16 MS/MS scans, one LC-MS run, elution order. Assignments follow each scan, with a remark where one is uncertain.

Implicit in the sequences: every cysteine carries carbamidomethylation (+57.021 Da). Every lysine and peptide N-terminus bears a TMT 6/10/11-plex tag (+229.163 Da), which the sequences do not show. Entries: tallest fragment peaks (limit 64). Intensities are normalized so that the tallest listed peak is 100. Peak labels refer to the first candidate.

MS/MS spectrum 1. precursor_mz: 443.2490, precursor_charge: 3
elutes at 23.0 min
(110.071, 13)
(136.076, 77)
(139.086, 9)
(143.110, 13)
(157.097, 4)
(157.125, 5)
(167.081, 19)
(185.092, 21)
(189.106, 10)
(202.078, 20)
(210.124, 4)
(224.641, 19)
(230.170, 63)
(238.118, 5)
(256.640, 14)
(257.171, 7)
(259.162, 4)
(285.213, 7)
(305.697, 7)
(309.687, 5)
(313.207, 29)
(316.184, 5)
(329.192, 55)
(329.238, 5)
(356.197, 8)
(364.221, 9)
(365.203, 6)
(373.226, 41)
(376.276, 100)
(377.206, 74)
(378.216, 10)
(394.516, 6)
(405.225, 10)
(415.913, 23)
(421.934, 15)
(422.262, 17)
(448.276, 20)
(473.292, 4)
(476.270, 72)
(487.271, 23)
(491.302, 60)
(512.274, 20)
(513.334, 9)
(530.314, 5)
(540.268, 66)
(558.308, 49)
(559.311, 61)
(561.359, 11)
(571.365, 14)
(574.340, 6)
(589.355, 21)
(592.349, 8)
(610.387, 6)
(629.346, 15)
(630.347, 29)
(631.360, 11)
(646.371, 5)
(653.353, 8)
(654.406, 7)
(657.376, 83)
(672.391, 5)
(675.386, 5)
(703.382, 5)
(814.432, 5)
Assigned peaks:
* 376.276 = y_1
* 657.376 = y_4-H2O
* 136.076 = Imm-Y
* 377.206 = b_1
* 476.270 = y_6 2+
* 540.268 = b_2
* 230.170 = whole tag
* 491.302 = y_2
* 329.192 = y_4-H2O 2+
* 185.092 = internal T[Dehydrated]T
* 589.355 = b_3-CH4SO
* 512.274 = a_2
* 167.081 = internal T[Dehydrated]T-H2O
* 592.349 = y_3
* 653.353 = b_3
* 574.340 = y_3-H2O
* 672.391 = b_4-CH4SO
* 675.386 = y_4
* 157.097 = internal T[Dehydrated]T-CO
* 473.292 = y_2-H2O
Peptide call: M[Oxidation]YLT[Dehydrated]TDK, favoured; or M[Oxidation]YLTT[Dehydrated]DK, outside chance

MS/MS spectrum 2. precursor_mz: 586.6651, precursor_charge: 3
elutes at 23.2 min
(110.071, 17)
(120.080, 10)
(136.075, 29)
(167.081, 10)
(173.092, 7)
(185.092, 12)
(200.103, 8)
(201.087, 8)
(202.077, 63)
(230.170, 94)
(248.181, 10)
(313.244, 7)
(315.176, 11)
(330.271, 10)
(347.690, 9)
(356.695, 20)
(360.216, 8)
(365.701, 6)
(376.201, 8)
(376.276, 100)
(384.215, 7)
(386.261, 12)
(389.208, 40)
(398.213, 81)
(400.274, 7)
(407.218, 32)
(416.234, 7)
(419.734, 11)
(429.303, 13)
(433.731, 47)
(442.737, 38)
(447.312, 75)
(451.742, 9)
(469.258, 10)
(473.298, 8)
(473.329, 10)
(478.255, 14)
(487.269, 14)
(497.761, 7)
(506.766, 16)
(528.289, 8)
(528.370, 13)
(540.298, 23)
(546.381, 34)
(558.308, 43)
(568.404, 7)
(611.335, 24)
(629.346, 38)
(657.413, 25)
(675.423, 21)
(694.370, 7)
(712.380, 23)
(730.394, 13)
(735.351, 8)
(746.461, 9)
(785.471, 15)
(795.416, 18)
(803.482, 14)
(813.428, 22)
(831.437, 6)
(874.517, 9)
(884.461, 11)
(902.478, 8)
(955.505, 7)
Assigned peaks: none made
Peptide call: unidentified

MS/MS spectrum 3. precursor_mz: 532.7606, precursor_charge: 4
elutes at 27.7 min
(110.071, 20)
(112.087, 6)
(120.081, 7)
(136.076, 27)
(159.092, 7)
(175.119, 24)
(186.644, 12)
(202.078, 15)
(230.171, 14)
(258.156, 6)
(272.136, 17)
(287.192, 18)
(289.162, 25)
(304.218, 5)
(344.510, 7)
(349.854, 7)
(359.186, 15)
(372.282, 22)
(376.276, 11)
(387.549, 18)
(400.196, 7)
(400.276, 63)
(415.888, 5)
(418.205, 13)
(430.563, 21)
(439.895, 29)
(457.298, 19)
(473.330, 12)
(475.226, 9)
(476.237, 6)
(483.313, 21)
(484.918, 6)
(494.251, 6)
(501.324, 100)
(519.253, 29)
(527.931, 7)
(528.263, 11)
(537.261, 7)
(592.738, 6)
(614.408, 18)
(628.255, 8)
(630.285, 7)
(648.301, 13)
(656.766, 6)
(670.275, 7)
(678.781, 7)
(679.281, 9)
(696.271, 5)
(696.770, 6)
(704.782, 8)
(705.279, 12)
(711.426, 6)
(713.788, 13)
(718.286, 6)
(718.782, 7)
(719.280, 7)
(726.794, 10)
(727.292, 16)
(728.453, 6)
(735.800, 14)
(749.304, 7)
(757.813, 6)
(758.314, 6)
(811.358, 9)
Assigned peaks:
* 501.324 = b_3
* 400.276 = b_2
* 519.253 = y_4
* 136.076 = Imm-Y
* 289.162 = y_2
* 175.119 = y_1
* 372.282 = a_2
* 483.313 = b_3-H2O
* 110.071 = Imm-H
* 614.408 = b_4
* 287.192 = b_1
* 272.136 = y_2-NH3
* 230.171 = whole tag
* 418.205 = y_3
* 648.301 = y_5
* 473.330 = a_3
* 528.263 = precursor-H2O 4+
* 811.358 = y_6
* 400.196 = y_3-H2O
* 630.285 = y_5-H2O
* 749.304 = y_12-NH3 2+
* 112.087 = Imm-R-NH3
* 711.426 = b_5-NH3
* 728.453 = b_5
* 758.314 = y_12 2+ 13C
* 757.813 = y_12 2+
Peptide call: GITINTAHIEYETENR with a calcium ion in place of two protons (+37.947 Da); the site is not settled, probable

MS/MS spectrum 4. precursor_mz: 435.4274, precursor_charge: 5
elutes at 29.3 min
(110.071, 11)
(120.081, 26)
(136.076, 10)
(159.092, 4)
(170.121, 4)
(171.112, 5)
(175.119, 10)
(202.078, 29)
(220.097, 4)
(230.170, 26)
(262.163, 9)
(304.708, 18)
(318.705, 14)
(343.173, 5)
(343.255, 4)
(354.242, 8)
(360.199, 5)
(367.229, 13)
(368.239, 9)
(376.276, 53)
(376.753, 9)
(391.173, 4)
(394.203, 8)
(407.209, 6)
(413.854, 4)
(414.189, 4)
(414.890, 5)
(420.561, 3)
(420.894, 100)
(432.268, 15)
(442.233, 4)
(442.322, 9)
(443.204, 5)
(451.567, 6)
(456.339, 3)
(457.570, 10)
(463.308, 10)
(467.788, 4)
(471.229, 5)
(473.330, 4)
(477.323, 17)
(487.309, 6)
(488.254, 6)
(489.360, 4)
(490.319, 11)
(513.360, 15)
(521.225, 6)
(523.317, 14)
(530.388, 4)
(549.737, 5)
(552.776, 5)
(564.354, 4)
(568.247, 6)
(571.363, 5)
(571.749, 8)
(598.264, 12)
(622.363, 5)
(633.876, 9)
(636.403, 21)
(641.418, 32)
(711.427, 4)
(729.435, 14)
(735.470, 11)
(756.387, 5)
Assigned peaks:
* 230.170 = whole tag
* 636.403 = b_4
* 432.268 = b_6 2+
* 318.705 = b_4 2+
* 523.317 = b_3
* 367.229 = b_1
* 110.071 = Imm-H
* 735.470 = b_5
* 175.119 = y_1
* 368.239 = b_5 2+
* 262.163 = b_3 2+
* 571.749 = y_10 2+
* 521.225 = y_9 2+
* 488.254 = y_4
* 360.199 = y_3
* 471.229 = y_4-NH3
* 343.173 = y_3-NH3
* 467.788 = b_7 2+
Peptide call: HVGIVQAPTAEMALQNAR, carrying a calcium ion in place of two protons (+37.947 Da) at an undetermined site, probable

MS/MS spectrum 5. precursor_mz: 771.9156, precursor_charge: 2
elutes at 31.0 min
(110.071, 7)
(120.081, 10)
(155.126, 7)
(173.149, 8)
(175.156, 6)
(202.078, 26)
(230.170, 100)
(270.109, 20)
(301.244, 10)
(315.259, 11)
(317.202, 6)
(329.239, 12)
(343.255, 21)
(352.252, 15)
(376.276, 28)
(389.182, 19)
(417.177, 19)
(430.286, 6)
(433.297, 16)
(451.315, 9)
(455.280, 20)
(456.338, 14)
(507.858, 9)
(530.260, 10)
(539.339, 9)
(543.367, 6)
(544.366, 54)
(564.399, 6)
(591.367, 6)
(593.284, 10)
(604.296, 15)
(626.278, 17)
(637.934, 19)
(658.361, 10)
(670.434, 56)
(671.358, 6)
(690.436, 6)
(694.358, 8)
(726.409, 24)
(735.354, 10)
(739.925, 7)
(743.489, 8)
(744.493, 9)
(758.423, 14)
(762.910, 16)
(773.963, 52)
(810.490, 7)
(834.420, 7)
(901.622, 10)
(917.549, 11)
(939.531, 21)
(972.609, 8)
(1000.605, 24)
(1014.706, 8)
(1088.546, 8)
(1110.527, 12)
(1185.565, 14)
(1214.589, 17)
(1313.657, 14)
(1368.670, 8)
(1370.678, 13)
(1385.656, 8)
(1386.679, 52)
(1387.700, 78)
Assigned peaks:
* 230.170 = whole tag
* 376.276 = y_1
* 939.531 = y_6
* 1214.589 = y_8
* 433.297 = y_2
* 762.910 = precursor-H2O 2+
* 604.296 = b_3
* 329.239 = b_1
* 1110.527 = b_7
* 301.244 = a_1
* 810.490 = y_5
Peptide call: VCDEILEGK with a sodium ion in place of a proton (+21.982 Da); the site is not settled, uncertain

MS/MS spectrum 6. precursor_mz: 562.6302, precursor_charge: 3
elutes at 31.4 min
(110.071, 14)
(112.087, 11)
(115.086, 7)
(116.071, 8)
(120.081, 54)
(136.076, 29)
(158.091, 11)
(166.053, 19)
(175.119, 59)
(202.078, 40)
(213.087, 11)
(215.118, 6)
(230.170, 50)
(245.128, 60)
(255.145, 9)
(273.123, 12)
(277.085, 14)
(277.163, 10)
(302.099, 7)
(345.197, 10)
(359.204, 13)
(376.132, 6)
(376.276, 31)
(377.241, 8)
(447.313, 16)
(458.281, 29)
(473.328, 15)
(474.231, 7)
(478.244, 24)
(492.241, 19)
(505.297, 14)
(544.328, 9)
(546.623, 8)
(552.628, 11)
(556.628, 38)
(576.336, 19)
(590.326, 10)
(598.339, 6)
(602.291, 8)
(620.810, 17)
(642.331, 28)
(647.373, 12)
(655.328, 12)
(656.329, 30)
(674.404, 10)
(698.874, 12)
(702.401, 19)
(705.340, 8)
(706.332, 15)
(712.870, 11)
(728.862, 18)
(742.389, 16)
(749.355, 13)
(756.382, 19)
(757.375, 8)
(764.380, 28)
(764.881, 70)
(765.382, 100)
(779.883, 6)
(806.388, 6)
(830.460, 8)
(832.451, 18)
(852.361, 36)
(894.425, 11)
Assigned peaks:
* 175.119 = y_1
* 120.081 = Imm-F
* 230.170 = whole tag
* 556.628 = precursor-H2O 3+
* 576.336 = b_3
* 832.451 = b_6
* 505.297 = b_2
* 655.328 = y_13 2+
* 647.373 = b_4
* 112.087 = Imm-R-NH3
* 894.425 = y_9-NH3
* 158.091 = y_1-NH3
* 590.326 = y_6
* 377.241 = b_1
Peptide call: FQAAQGELSGALSR plus a sodium ion in place of a proton (+21.982 Da), site not determined, probable

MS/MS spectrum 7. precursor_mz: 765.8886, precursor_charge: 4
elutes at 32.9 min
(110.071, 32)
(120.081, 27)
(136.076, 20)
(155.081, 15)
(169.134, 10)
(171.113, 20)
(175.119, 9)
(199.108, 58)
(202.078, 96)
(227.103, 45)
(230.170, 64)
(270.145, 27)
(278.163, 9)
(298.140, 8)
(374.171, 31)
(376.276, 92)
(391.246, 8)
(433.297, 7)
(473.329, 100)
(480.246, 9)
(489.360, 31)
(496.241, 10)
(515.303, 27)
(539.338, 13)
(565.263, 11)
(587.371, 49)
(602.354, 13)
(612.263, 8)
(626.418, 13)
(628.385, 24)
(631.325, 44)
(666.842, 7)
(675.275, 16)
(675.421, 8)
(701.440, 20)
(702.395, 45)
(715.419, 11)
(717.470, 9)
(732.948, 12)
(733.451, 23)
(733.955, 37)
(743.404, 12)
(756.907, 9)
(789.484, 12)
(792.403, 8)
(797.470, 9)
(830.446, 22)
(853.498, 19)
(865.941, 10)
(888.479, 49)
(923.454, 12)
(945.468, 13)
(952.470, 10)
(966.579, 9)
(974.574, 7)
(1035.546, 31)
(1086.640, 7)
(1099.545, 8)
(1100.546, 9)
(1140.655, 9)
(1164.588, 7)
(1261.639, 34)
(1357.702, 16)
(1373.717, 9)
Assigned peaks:
* 376.276 = y_1
* 230.170 = whole tag
* 110.071 = Imm-H
* 489.360 = y_2
* 515.303 = b_3
* 120.081 = Imm-F
* 628.385 = b_4
* 830.446 = b_6
* 136.076 = Imm-Y
* 945.468 = b_7
* 626.418 = y_3
* 789.484 = y_4
* 715.419 = b_5
* 865.941 = y_12 2+
* 1100.546 = b_9-H2O 13C
* 792.403 = y_11 2+
* 1099.545 = b_9-H2O
Peptide call: GEVLSDN[Deamidated]ATVNFGEDHELNYHLK, probable; or GEVLSDNATVN[Deamidated]FGEDHELNYHLK, outside chance
Share of listed intensity explained: 29%
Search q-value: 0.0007

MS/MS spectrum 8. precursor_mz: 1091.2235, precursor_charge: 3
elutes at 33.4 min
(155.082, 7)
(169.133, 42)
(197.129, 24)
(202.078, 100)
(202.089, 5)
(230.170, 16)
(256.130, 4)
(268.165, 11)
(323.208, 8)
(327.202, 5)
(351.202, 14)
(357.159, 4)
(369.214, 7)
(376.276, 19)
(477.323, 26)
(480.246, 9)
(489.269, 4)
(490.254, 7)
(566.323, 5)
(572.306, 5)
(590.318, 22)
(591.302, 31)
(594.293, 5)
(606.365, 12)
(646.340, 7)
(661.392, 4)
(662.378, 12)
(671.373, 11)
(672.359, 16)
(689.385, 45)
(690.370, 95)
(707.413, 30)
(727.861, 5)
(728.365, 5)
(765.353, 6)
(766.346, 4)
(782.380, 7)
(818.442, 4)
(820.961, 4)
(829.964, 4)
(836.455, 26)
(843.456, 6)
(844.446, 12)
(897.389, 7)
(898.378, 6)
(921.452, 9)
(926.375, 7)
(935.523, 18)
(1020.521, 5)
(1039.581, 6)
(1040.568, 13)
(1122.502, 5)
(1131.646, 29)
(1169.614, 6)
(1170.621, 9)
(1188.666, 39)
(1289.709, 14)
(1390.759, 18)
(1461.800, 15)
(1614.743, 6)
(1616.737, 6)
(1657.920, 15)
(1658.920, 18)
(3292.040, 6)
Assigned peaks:
* 689.385 = b_4
* 1188.666 = y_9
* 707.413 = y_4
* 1131.646 = y_8
* 836.455 = y_5
* 477.323 = y_2
* 590.318 = b_3
* 376.276 = y_1
* 935.523 = y_6
* 1658.920 = y_14 13C
* 1390.759 = y_11
* 230.170 = whole tag
* 1461.800 = y_12
* 1657.920 = y_14
* 1289.709 = y_10
* 351.202 = internal VPGP
* 606.365 = y_3
* 671.373 = b_4-H2O
* 268.165 = internal PVA
* 480.246 = internal PGPVE
* 369.214 = internal PVAT
* 1614.743 = b_13
* 843.456 = b_6
* 1039.581 = b_8
* 572.306 = b_3-H2O
* 566.323 = y_8 2+
* 256.130 = internal TGP
* 489.269 = b_2
* 818.442 = y_5-H2O
* 661.392 = a_4
* 357.159 = internal CPV
Peptide call: CVTVPGPVENN[Deamidated]GCPVATTGPVVETETK, favoured; or CVTVPGPVEN[Deamidated]NGCPVATTGPVVETETK, outside chance

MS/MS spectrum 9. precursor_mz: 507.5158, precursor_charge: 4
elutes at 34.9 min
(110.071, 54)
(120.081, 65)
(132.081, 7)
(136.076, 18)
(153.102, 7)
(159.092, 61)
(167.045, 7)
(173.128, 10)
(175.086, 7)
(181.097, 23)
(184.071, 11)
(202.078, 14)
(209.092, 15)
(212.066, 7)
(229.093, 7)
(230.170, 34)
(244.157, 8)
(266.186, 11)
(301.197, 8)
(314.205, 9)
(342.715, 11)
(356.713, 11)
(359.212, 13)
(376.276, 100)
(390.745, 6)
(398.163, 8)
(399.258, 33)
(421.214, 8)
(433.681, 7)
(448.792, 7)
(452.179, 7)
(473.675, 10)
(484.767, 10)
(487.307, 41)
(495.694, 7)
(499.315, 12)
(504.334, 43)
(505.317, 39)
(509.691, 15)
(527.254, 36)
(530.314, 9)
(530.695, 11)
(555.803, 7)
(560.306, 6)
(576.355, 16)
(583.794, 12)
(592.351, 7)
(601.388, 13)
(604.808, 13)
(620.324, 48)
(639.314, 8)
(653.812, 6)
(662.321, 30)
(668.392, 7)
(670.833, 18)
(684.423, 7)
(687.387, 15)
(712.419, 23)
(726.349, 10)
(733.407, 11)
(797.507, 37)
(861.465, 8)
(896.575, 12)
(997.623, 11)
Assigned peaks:
* 376.276 = y_1
* 120.081 = Imm-F
* 620.324 = b_3
* 487.307 = y_2-H2O
* 505.317 = y_2
* 527.254 = y_7 2+
* 230.170 = whole tag
* 576.355 = y_3
* 687.387 = y_4-NH3
* 359.212 = b_1
* 583.794 = y_8 2+
* 733.407 = b_4
* 244.157 = y_2-H2O 2+
* 861.465 = b_5
* 421.214 = y_5 2+
* 639.314 = y_9-NH3 2+
Peptide call: EFNIQIPDDQAEK with a sodium ion in place of a proton (+21.982 Da) (unlocalised), probable

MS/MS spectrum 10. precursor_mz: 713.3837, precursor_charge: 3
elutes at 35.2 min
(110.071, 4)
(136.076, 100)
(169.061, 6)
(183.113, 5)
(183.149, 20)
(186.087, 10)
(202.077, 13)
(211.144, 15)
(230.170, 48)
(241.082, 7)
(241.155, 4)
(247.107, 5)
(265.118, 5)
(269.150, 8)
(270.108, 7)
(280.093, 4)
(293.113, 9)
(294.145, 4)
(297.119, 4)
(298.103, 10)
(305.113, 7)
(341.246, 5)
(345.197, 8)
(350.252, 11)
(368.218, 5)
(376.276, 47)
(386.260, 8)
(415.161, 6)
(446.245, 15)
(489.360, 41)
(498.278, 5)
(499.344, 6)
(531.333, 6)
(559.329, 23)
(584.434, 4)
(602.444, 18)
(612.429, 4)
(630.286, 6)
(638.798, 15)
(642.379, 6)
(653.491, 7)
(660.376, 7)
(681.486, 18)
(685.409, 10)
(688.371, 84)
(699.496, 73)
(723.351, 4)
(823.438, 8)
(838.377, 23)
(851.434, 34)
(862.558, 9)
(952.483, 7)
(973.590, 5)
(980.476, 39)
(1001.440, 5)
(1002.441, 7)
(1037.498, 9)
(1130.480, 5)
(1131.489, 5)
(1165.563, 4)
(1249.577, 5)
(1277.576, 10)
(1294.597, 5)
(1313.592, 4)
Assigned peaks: none made
Peptide call: no confident match

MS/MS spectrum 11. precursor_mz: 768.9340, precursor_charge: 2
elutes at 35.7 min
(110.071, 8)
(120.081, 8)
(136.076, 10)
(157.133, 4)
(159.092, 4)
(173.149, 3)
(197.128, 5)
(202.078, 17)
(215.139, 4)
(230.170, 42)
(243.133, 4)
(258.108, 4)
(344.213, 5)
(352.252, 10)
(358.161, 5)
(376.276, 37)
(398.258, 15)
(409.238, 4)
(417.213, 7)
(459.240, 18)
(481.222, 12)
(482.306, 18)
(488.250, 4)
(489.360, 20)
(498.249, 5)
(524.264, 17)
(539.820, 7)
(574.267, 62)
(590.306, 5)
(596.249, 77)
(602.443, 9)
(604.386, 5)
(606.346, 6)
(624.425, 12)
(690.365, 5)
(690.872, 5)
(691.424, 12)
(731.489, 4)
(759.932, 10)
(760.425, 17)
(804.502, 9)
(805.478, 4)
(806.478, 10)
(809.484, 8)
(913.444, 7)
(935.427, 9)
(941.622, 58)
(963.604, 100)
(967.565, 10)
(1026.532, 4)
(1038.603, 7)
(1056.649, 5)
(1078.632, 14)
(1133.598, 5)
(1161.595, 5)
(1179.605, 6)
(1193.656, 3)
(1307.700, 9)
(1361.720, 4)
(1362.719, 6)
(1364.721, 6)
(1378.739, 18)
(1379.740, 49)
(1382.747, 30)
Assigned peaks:
* 963.604 = y_6
* 574.267 = b_3
* 230.170 = whole tag
* 376.276 = y_1
* 489.360 = y_2
* 459.240 = b_2
* 482.306 = y_6 2+
* 760.425 = precursor-NH3 2+
* 1078.632 = y_7
* 759.932 = precursor-H2O 2+
* 602.443 = y_3
* 935.427 = b_6
* 539.820 = y_7 2+
* 1133.598 = a_8
* 344.213 = b_1
* 1161.595 = b_8
* 1193.656 = y_8
Peptide call: NDDPIELIK plus a sodium ion in place of a proton (+21.982 Da), site not determined, probable

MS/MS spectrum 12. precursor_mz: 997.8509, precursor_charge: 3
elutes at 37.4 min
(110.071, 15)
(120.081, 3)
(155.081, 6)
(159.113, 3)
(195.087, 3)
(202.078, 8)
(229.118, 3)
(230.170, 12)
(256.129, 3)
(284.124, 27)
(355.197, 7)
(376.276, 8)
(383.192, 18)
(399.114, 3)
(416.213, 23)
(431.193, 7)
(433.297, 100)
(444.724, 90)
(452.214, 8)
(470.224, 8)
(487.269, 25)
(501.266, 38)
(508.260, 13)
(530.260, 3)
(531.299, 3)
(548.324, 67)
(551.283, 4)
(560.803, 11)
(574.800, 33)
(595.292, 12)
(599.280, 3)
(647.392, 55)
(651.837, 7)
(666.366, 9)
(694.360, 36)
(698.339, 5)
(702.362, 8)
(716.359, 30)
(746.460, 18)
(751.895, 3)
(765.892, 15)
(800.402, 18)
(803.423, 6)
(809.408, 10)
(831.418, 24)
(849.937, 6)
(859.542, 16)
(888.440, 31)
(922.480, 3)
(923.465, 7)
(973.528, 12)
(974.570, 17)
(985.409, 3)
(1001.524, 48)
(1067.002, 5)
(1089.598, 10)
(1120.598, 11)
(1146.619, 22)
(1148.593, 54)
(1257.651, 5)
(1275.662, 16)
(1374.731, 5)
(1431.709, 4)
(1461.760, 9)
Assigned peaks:
* 433.297 = y_2
* 444.724 = b_6 2+
* 548.324 = y_3
* 647.392 = y_4
* 1148.593 = b_8
* 1001.524 = b_7
* 501.266 = b_7 2+
* 694.360 = b_4
* 574.800 = b_8 2+
* 888.440 = b_6
* 716.359 = b_11 2+
* 284.124 = internal PGE
* 831.418 = b_5
* 416.213 = b_5 2+
* 1146.619 = y_9
* 383.192 = internal PGEV
* 746.460 = y_5
* 800.402 = b_13-H2O 2+
* 974.570 = y_7
* 1275.662 = y_10
* 859.542 = y_6
* 110.071 = Imm-H
* 765.892 = b_12 2+
* 508.260 = b_2
* 973.528 = a_7
* 595.292 = b_3
* 230.170 = whole tag
* 1120.598 = a_8
* 809.408 = b_13 2+
* 1089.598 = y_8
* 1461.760 = y_12
* 666.366 = a_4
* 376.276 = y_1
* 470.224 = internal PGEVS
* 431.193 = internal FPGE
* 651.837 = b_10 2+
* 923.465 = b_15 2+
* 155.081 = internal PG
* 849.937 = b_14-H2O 2+
* 803.423 = a_5
* 1067.002 = b_18 2+
* 1374.731 = y_11
* 1257.651 = y_10-H2O
* 1431.709 = b_11
* 120.081 = Imm-F
* 531.299 = y_3-NH3
* 229.118 = internal EV
* 195.087 = internal HG
* 922.480 = y_16 2+
Peptide call: YDSVHGIFPGEVSVEGN[Deamidated]DLVVN[Deamidated]GK, secure
Share of listed intensity explained: 91%
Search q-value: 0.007

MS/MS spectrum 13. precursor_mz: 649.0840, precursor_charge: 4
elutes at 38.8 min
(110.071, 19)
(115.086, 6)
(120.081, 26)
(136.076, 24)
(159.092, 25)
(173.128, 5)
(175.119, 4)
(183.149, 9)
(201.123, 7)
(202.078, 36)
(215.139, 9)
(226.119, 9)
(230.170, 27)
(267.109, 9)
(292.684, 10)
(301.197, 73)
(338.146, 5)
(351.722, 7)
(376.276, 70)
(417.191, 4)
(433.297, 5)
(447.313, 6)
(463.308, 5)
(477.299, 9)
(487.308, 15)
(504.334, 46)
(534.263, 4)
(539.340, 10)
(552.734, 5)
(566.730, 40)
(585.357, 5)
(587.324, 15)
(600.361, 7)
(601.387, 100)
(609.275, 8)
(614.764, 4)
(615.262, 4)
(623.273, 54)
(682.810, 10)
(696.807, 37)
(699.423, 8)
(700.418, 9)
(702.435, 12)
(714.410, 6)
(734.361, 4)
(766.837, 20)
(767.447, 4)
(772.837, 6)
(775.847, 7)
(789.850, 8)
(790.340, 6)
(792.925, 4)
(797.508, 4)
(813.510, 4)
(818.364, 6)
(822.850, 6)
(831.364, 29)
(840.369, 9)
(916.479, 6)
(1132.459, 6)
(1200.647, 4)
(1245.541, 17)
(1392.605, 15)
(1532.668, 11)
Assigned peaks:
* 376.276 = y_1
* 230.170 = whole tag
* 136.076 = Imm-Y
* 110.071 = Imm-H
* 587.324 = b_3
* 700.418 = b_4
* 600.361 = y_3
* 916.479 = b_6
* 463.308 = y_2
* 734.361 = y_10 2+
Peptide call: DLEISEPLSEYEMLN[Deamidated]HSK, outside chance; or DLEISEPLSEYEMLNHSK picked at isotope +1, outside chance

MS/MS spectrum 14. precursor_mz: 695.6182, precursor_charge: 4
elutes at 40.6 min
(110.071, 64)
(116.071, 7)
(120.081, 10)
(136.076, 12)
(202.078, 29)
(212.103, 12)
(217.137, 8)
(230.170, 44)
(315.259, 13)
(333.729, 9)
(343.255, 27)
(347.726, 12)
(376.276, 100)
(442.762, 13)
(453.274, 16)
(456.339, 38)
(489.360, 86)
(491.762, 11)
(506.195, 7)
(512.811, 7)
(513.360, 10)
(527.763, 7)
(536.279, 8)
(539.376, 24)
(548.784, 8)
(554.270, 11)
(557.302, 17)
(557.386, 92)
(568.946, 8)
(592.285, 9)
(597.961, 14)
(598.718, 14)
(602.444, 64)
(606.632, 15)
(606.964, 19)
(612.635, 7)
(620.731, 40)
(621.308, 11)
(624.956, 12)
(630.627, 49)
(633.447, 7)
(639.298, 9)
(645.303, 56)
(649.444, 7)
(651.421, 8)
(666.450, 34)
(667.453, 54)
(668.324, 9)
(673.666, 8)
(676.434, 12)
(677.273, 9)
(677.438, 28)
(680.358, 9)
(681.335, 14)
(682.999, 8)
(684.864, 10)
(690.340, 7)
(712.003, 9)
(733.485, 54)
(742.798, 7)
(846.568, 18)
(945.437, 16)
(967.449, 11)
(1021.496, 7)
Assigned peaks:
* 376.276 = y_1
* 557.386 = b_3
* 489.360 = y_2
* 602.444 = y_3
* 110.071 = Imm-H
* 733.485 = y_4
* 230.170 = whole tag
* 456.339 = b_2
* 343.255 = b_1
* 539.376 = b_3-H2O
* 846.568 = y_5
* 453.274 = b_6 2+
* 315.259 = a_1
* 347.726 = b_4 2+
* 212.103 = internal PN
* 676.434 = b_4-H2O
* 967.449 = b_15 2+
* 120.081 = Imm-F
Peptide call: IITHPNFNGNTLDNDIMLIK, carrying a calcium ion in place of two protons (+37.947 Da) at an undetermined site, probable

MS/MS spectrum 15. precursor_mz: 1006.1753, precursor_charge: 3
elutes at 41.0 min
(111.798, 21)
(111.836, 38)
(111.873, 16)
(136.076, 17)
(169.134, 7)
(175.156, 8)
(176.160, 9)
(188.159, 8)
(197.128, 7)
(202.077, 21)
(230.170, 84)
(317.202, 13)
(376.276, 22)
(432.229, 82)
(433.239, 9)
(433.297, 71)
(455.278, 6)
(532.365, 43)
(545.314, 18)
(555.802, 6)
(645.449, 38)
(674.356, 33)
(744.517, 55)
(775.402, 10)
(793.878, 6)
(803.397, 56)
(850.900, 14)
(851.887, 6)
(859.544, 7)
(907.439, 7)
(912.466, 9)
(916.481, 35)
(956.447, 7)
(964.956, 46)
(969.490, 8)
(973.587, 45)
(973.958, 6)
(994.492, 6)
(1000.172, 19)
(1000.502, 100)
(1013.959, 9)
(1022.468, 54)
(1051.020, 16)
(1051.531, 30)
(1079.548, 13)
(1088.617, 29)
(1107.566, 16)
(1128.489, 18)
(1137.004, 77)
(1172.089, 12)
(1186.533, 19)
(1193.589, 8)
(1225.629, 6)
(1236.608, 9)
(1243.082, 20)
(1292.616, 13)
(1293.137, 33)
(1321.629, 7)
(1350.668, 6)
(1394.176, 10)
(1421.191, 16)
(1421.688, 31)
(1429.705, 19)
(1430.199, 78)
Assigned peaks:
* 1000.502 = precursor-NH3 3+
* 230.170 = whole tag
* 432.229 = b_2
* 433.297 = y_2
* 803.397 = b_5
* 744.517 = y_5
* 973.587 = y_7
* 532.365 = y_3
* 645.449 = y_4
* 916.481 = b_6
* 1293.137 = y_21 2+
* 674.356 = b_4
* 1051.531 = y_17 2+ 13C
* 376.276 = y_1
* 1000.172 = precursor-H2O 3+
* 545.314 = b_3
* 136.076 = Imm-Y
* 1051.020 = y_17 2+
* 1107.566 = y_18 2+
* 317.202 = b_1
* 1079.548 = b_7
* 1172.089 = y_19 2+
* 775.402 = a_5
* 1236.608 = y_20 2+
* 912.466 = y_15 2+
* 969.490 = y_16 2+
* 1193.589 = b_8
* 859.544 = y_6
* 1350.668 = y_22 2+
* 1225.629 = y_9
* 555.802 = y_8 2+
Peptide call: SDLEEIYNGSLNNLDDNDVLVGK with a sodium ion in place of a proton (+21.982 Da); the site is not settled, probable

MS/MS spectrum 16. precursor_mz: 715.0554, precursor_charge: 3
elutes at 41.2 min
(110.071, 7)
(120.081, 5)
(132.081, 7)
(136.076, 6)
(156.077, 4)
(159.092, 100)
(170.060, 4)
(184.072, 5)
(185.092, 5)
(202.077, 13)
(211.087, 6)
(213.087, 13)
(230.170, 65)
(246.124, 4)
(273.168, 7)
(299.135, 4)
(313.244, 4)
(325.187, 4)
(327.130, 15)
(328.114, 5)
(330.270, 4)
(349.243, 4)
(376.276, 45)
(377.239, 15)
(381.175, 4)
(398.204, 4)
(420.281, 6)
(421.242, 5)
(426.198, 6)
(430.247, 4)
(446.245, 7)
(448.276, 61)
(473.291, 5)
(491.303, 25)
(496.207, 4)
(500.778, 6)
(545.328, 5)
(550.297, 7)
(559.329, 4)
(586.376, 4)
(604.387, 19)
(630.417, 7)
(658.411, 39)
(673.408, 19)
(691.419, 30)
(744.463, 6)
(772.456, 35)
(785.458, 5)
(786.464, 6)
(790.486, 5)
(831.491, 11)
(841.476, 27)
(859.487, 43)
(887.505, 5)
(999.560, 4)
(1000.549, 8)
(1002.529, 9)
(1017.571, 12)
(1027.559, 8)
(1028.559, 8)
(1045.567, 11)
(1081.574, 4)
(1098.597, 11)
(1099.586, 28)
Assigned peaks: none made
Peptide call: no reliable match

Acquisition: Sample from Chryseobacterium sp. P567. Experimental condition: strain: WX1; material: cells; time: 24 h; medium: doxycycline degradation medium. Digestion protease: trypsin. Instrument used: Orbitrap Exploris 480. Fragmentation used: HCD.